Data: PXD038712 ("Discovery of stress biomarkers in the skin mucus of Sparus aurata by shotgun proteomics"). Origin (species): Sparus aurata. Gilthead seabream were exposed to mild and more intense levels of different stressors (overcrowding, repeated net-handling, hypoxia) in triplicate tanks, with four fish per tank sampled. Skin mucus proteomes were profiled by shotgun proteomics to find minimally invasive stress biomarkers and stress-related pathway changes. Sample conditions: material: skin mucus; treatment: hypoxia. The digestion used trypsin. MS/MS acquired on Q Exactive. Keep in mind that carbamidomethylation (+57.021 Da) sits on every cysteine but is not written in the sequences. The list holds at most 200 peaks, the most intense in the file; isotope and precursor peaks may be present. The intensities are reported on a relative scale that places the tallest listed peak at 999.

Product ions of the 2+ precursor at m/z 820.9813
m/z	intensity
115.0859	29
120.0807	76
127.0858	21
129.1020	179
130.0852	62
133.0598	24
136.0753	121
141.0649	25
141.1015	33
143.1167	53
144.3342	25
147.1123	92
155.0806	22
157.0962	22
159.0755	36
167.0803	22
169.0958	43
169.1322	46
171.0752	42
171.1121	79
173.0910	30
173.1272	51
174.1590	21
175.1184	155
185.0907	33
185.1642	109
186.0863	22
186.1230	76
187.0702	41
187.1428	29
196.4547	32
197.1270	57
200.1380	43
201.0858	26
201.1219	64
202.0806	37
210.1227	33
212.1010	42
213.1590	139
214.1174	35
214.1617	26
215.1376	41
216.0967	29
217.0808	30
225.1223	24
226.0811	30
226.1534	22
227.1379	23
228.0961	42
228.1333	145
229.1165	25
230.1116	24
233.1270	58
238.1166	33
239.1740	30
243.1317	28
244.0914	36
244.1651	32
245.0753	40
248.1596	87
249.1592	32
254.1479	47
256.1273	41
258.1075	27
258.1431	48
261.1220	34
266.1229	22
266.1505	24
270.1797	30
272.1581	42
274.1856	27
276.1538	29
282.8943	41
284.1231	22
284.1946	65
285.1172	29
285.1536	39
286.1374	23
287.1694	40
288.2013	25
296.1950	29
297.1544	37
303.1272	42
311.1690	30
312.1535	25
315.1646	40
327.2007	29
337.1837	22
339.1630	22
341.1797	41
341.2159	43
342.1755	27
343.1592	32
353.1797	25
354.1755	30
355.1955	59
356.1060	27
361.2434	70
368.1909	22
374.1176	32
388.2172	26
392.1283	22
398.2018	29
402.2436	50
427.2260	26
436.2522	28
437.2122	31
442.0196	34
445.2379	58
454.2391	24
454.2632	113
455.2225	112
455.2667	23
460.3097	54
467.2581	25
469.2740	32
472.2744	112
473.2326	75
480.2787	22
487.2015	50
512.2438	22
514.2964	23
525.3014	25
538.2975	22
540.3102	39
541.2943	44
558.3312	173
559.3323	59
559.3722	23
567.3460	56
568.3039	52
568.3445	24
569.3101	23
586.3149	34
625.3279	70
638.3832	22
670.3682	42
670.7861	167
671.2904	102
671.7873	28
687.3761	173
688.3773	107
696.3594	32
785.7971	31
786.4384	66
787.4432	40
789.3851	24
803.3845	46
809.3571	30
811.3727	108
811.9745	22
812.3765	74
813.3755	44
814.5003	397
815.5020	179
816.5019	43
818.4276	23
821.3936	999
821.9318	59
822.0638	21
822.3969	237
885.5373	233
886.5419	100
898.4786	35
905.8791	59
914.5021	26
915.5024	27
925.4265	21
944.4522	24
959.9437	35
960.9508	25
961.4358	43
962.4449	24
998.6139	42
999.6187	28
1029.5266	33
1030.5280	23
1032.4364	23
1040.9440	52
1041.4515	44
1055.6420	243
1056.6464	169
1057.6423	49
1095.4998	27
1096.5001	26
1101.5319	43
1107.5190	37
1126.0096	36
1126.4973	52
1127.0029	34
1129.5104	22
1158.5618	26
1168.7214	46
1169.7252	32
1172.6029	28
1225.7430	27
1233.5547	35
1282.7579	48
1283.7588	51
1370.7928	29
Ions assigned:
y1-H2O+: 129.1020
y1-NH3+: 130.0852
a2+: 143.1167
y1+: 147.1123
b2+: 171.1121
SGG internal: 202.0806
GGI internal: 228.1333
PGT-H2O internal: 238.1166
a3+: 244.1651
y2+: 248.1596
b3-H2O+: 254.1479
PGT internal: 256.1273
GTV internal: 258.1431
b3+: 272.1581
IGL internal: 284.1946
GGIG internal: 285.1536
GTSG internal: 303.1272
SGGI internal: 315.1646
b4-H2O+: 341.1797
GIGL internal: 341.2159
PGTV internal: 355.1955
y3+: 361.2434
b5-H2O+: 398.2018
a6+: 445.2379
PGTVV internal: 454.2632
b6-H2O+: 455.2225
PGTVV internal iso1: 455.2667
y4+: 460.3097
b6+: 473.2326
y5+: 559.3722
PGTVVI internal: 567.3460
b7-H2O+: 568.3039
PGTVVI internal iso1: 568.3445
b7-H2O+ iso1: 569.3101
b7+: 586.3149
b8-H2O+: 625.3279
precursor-H2O++: 811.9745
y8+: 814.5003
y8+ iso1: 815.5020
y8+ iso2: 816.5019
y9+: 885.5373
y9+ iso1: 886.5419
y10+: 998.6139
y10+ iso1: 999.6187
y11+: 1055.6420
y11+ iso1: 1056.6464
y11+ iso2: 1057.6423
y12+: 1168.7214
y12+ iso1: 1169.7252
y13+: 1225.7430
y14+: 1282.7579
y14+ iso1: 1283.7588
Likeliest peptide: IGTSGGIGLAPGTVVITK (prob. 0.99)
Mods: none | Chemical formula: C73H129N19O23 | Calculated mass: 1639.9509 Da | Share of listed intensity explained: 35% | From protein: Uridine phosphorylase (UPP1, A0A671WV08) | Species: Sparus aurata | Precursor neutral mass: 1639.948 Da | Residues whose order the peaks leave open: I1-G2, P11-T13